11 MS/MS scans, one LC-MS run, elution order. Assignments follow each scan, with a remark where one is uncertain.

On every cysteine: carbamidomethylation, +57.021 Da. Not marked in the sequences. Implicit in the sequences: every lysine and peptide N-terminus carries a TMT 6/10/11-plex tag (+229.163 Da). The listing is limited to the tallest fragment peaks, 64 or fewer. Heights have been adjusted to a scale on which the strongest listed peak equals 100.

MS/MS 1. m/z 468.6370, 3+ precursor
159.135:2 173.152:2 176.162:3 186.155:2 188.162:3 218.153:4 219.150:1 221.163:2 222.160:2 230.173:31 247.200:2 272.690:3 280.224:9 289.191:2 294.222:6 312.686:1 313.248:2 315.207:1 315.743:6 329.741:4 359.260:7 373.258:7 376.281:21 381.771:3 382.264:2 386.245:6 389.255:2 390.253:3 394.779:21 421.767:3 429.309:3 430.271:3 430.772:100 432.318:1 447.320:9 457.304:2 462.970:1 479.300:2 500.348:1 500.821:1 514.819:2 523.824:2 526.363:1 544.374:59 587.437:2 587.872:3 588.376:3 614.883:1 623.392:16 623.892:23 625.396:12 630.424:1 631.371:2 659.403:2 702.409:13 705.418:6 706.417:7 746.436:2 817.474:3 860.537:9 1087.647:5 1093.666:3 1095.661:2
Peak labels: 230.173 tag ion | 272.690 y_3(2+) | 294.222 b_1(2+) | 329.741 b_2(2+) | 373.258 b_3(2+) | 376.281 y_1 | 421.767 b_4-18(2+) | 429.309 y_2-18 | 430.772 b_4(2+) | 447.320 y_2 | 479.300 b_5(2+) | 514.819 b_6(2+) | 526.363 y_3-18 | 544.374 y_3 | 587.437 b_1 | 659.403 y_4 | 746.436 y_5 | 817.474 y_6 | 860.537 b_4
Candidate peptides:
1. KASDPAK (prob. 0.99)
Theoretical neutral mass: 1402.8752 Da; Taxon: Desulfitobacterium hafniense

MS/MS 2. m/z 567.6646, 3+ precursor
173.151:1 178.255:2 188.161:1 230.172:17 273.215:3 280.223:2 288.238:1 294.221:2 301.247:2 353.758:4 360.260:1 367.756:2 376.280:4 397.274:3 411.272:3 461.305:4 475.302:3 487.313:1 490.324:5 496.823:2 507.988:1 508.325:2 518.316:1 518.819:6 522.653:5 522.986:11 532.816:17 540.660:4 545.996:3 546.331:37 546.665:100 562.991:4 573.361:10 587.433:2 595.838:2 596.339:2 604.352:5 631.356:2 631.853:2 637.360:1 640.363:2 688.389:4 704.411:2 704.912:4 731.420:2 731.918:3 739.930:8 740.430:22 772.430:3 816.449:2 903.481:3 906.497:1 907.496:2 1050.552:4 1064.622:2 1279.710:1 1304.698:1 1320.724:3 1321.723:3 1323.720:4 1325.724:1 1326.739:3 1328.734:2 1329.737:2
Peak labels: 230.172 tag ion | 294.221 b_1(2+) | 367.756 b_2(2+) | 376.280 y_1 | 411.272 b_3(2+) | 475.302 b_4(2+) | 490.324 y_2 | 532.816 b_5(2+) | 546.331 precursor-64(3+) | 573.361 y_3-64 | 587.433 b_1 | 637.360 y_3 | 688.389 y_4-64 | 816.449 y_5-64 | 903.481 y_6-64 | 1050.552 y_7-64 | 1064.622 b_5
Candidate peptides:
1. KFSQDM(ox)NK (prob. 0.90)
Theoretical neutral mass: 1699.9536 Da; Taxon: Desulfitobacterium hafniense

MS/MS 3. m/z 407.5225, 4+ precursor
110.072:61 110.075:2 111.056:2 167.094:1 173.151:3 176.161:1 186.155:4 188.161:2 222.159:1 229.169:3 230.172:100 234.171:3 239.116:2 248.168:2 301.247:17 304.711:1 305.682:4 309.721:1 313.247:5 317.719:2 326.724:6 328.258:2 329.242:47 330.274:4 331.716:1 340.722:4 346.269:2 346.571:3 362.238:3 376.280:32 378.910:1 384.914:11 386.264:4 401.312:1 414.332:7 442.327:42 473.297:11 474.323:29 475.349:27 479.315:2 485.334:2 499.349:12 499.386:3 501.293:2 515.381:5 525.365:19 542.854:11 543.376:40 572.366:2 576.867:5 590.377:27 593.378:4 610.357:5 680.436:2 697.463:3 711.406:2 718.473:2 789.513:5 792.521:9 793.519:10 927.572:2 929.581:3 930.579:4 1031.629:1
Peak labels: 110.072 imm. H | 230.172 tag ion | 239.116 internal TH | 301.247 a_1 | 329.242 b_1 | 331.716 b_4-18(2+) | 340.722 b_4(2+) | 346.571 b_5(3+) | 362.238 y_5(3+) | 376.280 y_1 | 384.914 b_6(3+) | 414.332 a_2 | 442.327 b_2 | 473.297 internal KD | 474.323 y_4(2+) | 475.349 y_2 | 515.381 a_3 | 525.365 b_3-18 | 542.854 y_5(2+) | 543.376 b_3 | 572.366 y_3-18 | 576.867 b_6(2+) | 590.377 y_3 | 593.378 y_6(2+) | 610.357 internal HKD | 680.436 b_4 | 711.406 internal THKD
Candidate peptides:
1. VITHKDVK (prob. 0.99)
Theoretical neutral mass: 1626.0437 Da; Taxon: Desulfitobacterium hafniense

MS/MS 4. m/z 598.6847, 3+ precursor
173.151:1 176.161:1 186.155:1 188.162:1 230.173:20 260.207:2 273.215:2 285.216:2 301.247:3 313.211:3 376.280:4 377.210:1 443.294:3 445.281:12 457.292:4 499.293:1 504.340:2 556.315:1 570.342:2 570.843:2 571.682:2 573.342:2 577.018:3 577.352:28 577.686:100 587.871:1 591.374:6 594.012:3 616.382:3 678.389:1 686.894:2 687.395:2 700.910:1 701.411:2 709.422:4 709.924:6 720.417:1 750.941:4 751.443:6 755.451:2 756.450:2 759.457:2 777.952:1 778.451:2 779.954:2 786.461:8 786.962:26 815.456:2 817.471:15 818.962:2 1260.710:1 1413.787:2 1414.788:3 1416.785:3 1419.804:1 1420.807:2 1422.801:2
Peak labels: 230.173 tag ion | 376.280 y_1 | 377.210 b_1 | 499.293 b_2-64 | 504.340 y_2 | 556.315 b_3-64 | 577.352 precursor-64(3+) | 587.871 y_6(2+) | 591.374 y_3 | 616.382 y_7(2+) | 700.910 y_8-17(2+) | 701.411 y_8-17(2+)+i | 709.422 y_8(2+) | 709.924 y_8(2+)+i | 720.417 y_4 | 817.471 y_5
Candidate peptides:
1. M(ox)WGKPESQK (prob. 0.90)
Theoretical neutral mass: 1793.0114 Da; Taxon: Desulfitobacterium hafniense

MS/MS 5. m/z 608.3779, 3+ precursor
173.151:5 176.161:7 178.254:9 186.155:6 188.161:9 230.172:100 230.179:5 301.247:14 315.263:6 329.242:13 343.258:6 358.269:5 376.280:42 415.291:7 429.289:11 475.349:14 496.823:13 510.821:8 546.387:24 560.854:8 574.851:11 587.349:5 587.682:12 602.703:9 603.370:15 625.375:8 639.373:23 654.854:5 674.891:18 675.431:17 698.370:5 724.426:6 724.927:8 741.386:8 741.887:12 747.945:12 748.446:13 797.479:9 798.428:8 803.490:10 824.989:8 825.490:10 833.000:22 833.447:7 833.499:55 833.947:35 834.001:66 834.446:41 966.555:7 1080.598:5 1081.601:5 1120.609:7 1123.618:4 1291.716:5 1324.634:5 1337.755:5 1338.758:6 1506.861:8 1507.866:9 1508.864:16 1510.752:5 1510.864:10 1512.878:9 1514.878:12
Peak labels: 230.172 tag ion | 301.247 a_1 | 329.242 b_1 | 358.269 a_2 | 376.280 y_1 | 429.289 b_4(2+) | 475.349 y_2 | 510.821 b_5(2+) | 546.387 y_3 | 574.851 b_6(2+) | 602.703 precursor-17(3+) | 639.373 b_7(2+) | 674.891 b_8(2+) | 675.431 y_4 | 724.426 b_9(2+) | 724.927 b_9(2+)+i | 747.945 y_9(2+) | 748.446 y_9(2+)+i | 803.490 y_5 | 966.555 y_6 | 1080.598 y_7 | 1081.601 y_7+i
Candidate peptides:
1. VGKNYQEAVK (prob. 0.99)
Theoretical neutral mass: 1822.0921 Da; Taxon: Desulfitobacterium hafniense

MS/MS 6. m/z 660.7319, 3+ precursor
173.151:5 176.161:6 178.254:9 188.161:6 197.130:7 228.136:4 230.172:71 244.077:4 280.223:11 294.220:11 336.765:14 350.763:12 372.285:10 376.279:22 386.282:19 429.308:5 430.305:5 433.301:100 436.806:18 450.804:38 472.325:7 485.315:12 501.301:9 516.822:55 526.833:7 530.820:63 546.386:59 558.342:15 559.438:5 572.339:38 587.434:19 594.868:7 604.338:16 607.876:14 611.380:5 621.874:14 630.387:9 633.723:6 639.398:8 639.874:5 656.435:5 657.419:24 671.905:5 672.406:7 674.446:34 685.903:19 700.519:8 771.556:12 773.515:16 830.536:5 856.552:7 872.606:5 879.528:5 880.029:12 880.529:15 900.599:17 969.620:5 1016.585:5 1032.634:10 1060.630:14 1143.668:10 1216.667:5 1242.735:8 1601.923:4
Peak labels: 228.136 internal VQ | 230.172 tag ion | 294.220 b_1(2+) | 350.763 b_2(2+) | 376.279 y_1 | 386.282 b_3(2+) | 433.301 y_2 | 450.804 b_4(2+) | 530.820 b_5(2+) | 546.386 y_3 | 559.438 a_1 | 587.434 b_1 | 604.338 b_6(2+) | 639.398 precursor-64(3+) | 656.435 y_4-18 | 657.419 y_4-17 | 674.446 y_4 | 700.519 b_2 | 771.556 b_3 | 773.515 y_5 | 856.552 y_6-64 | 872.606 a_4 | 900.599 b_4 | 1016.585 y_7-64 | 1032.634 a_5 | 1060.630 b_5 | 1143.668 b_6-64 | 1216.667 y_9-64 | 1242.735 b_7-64
Candidate peptides:
1. KLAECM(ox)VQIGK (prob. 0.99)
Theoretical neutral mass: 1979.1516 Da; Taxon: Desulfitobacterium hafniense

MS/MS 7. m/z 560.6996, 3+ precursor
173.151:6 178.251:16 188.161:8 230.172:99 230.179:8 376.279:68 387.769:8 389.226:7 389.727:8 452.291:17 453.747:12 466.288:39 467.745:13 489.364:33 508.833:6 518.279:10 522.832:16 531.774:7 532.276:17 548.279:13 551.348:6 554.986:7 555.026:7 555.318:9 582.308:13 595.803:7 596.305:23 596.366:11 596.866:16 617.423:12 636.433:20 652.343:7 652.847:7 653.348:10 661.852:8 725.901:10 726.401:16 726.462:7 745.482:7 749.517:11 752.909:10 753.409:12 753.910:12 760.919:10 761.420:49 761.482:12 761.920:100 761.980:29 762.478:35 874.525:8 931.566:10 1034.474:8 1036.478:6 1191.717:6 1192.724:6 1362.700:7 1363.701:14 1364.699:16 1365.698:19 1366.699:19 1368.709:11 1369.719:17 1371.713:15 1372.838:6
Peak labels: 230.172 tag ion | 376.279 y_1 | 466.288 b_4(2+) | 489.364 y_2 | 522.832 b_5(2+) | 555.026 precursor-17(3+) | 596.366 b_6(2+) | 636.433 y_3 | 749.517 y_4 | 931.566 b_4 | 1191.717 b_6 | 1192.724 b_6+i
Candidate peptides:
1. KNTEIFIK (prob. 0.65)
2. GESKAIFIK (prob. 0.25)

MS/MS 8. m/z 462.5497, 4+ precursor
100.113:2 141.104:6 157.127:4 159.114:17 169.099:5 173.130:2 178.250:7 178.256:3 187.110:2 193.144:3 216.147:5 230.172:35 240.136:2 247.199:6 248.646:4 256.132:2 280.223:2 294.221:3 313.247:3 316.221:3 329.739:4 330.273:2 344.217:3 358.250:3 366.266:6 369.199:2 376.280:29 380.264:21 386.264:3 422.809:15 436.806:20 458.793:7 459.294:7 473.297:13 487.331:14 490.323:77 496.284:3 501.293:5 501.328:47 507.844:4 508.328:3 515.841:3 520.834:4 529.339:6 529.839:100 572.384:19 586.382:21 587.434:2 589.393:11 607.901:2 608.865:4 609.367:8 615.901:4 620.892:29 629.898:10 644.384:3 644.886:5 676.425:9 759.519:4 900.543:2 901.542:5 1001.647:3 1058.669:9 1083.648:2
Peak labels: 159.114 internal SV-28 | 169.099 internal SV-18 | 187.110 internal SV | 230.172 tag ion | 294.221 b_1(2+) | 329.739 b_2(2+) | 376.280 y_1 | 380.264 b_3(2+) | 436.806 b_4(2+) | 473.297 y_2-17 | 490.323 y_2 | 501.328 b_5(2+) | 520.834 b_6-18(2+) | 529.839 b_6(2+) | 586.382 b_7(2+) | 587.434 b_1 | 589.393 y_3 | 620.892 b_8-18(2+) | 629.898 b_8(2+) | 676.425 y_4 | 759.519 b_3 | 1001.647 b_5 | 1058.669 b_6
Candidate peptides:
1. KATLEGLSVNK (prob. 0.99)
Theoretical neutral mass: 1846.1496 Da; Taxon: Desulfitobacterium hafniense

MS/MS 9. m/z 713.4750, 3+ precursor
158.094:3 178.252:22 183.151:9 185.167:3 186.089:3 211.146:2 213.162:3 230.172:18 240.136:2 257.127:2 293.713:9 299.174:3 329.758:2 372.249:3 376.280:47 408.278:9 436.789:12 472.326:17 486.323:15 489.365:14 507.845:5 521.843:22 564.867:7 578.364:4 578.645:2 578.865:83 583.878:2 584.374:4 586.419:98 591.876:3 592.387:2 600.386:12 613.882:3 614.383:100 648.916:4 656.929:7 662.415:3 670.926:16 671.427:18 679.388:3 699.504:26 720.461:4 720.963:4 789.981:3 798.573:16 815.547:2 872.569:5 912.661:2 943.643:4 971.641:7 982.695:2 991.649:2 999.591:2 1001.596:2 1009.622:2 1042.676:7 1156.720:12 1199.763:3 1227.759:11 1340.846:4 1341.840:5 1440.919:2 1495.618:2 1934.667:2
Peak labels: 158.094 internal AN-28 | 183.151 internal LP-28 | 185.167 internal IV-28 | 186.089 internal AN | 211.146 internal LP | 213.162 internal IV | 230.172 tag ion | 257.127 internal ANA | 293.713 y_3(2+) | 299.174 internal NAI | 376.280 y_1 | 408.278 b_3(2+) | 436.789 b_4(2+) | 486.323 b_5(2+) | 489.365 y_2 | 521.843 b_6(2+) | 578.865 b_7(2+) | 586.419 y_3 | 614.383 b_8(2+) | 662.415 b_9-17(2+) | 670.926 b_9(2+) | 671.427 b_9(2+)+i | 699.504 y_4 | 720.461 b_10(2+) | 720.963 b_10(2+)+i | 798.573 y_5 | 815.547 b_3 | 872.569 b_4 | 943.643 a_5 | 971.641 b_5 | 982.695 y_7 | 1042.676 b_6 | 1156.720 b_7 | 1199.763 a_8 | 1227.759 b_8 | 1340.846 b_9 | 1341.840 b_9+i
Candidate peptides:
1. KVEGVANAIVLPIK (prob. 0.99)
Theoretical neutral mass: 2137.3807 Da; Taxon: Desulfitobacterium hafniense

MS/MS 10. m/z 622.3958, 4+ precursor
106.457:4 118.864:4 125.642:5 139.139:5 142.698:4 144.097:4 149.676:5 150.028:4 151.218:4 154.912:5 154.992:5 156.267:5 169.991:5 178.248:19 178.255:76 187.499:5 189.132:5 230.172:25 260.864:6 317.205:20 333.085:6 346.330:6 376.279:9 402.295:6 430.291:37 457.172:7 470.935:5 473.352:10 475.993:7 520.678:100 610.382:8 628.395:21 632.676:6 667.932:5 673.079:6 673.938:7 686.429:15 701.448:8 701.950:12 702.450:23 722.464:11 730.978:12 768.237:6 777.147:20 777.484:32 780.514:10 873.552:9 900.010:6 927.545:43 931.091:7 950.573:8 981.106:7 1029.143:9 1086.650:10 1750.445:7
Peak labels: 230.172 tag ion | 317.205 b_1 | 376.279 y_1 | 402.295 a_2 | 430.291 b_2 | 473.352 y_4(2+) | 520.678 y_9(3+) | 610.382 b_4-18 | 628.395 b_4 | 673.938 y_7-17(2+) | 686.429 y_14(3+) | 722.464 y_8-17(2+) | 730.978 y_8(2+) | 780.514 y_9(2+) | 873.552 y_11(2+) | 927.545 b_7 | 1029.143 y_14(2+)
Candidate peptides:
1. SLPTIADVPFRDVIKK (prob. 0.99)
Theoretical neutral mass: 2485.5241 Da; Taxon: Desulfitobacterium hafniense

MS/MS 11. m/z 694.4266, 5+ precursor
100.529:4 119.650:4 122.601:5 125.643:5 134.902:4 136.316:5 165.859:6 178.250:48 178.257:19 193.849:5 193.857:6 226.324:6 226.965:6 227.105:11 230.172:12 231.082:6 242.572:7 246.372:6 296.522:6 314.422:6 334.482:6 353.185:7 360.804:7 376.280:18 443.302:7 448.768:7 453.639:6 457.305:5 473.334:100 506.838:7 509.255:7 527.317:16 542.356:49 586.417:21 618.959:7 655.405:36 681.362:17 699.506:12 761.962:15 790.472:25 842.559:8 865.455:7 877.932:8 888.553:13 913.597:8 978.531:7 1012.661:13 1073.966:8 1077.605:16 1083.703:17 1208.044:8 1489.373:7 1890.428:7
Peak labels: 227.105 internal PE | 230.172 tag ion | 353.185 internal PPAS | 376.280 y_1 | 457.305 b_5(2+) | 473.334 y_2 | 506.838 b_6(2+) | 542.356 b_7(2+) | 586.417 y_3 | 655.405 b_9(2+) | 699.506 y_4 | 761.962 b_11(2+) | 790.472 b_12(2+) | 842.559 b_4 | 888.553 y_15(2+) | 913.597 b_5 | 1012.661 b_6 | 1083.703 b_7
Candidate peptides:
1. KTPGAVAPEVNGLPPASITNPSLVIIPK (prob. 0.90)
Theoretical neutral mass: 3467.0736 Da; Taxon: Desulfitobacterium hafniense

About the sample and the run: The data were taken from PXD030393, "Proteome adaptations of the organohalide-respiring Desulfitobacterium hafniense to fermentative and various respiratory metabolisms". The specimen is from Desulfitobacterium hafniense DCB-2. Proteolytic enzyme: trypsin. Fragmentation was carried out by HCD, with Orbitrap Fusion Lumos as the instrument.